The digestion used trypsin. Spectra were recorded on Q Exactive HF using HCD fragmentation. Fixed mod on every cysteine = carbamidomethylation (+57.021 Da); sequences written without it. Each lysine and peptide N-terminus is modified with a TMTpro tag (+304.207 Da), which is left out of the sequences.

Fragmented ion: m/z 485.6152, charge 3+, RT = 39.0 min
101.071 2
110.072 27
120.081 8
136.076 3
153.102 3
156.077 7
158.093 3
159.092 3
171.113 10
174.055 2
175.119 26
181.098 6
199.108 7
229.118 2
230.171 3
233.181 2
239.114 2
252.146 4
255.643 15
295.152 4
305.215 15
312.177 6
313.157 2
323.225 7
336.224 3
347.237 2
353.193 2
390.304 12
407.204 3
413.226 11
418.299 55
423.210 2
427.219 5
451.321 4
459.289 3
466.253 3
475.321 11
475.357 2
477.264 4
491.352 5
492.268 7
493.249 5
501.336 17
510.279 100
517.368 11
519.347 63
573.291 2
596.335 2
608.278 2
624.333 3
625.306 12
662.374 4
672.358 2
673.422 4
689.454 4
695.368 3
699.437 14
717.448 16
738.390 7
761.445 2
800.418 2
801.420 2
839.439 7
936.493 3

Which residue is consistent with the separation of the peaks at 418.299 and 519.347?
A gap of 101.048 fits threonine (T), residue mass 101.048.

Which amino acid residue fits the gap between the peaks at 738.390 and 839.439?
The gap is 101.049, which matches threonine (T), residue mass 101.048.

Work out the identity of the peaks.
110.072 = immonium H, 158.093 = y1-17, 171.113 = internal TP-28, 175.119 = y1, 181.098 = internal TP-18, 199.108 = internal TP, 229.118 = internal LD, 239.114 = internal TH, 255.643 = y4(2+), 295.152 = y2-17, 305.215 = intact tag, 312.177 = y2, 313.157 = y5(2+), 390.304 = a1, 413.226 = y3, 418.299 = b1, 427.219 = internal PTLD, 491.352 = a2, 492.268 = y4-18, 493.249 = y4-17, 501.336 = b2-18, 510.279 = y4, 519.347 = b2, 608.278 = y5-17, 625.306 = y5, 689.454 = a4, 699.437 = b4-18, 717.448 = b4, 738.390 = y6, 839.439 = y7, 936.493 = y8

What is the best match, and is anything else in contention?
- LTPTLDPTHR, probability 99%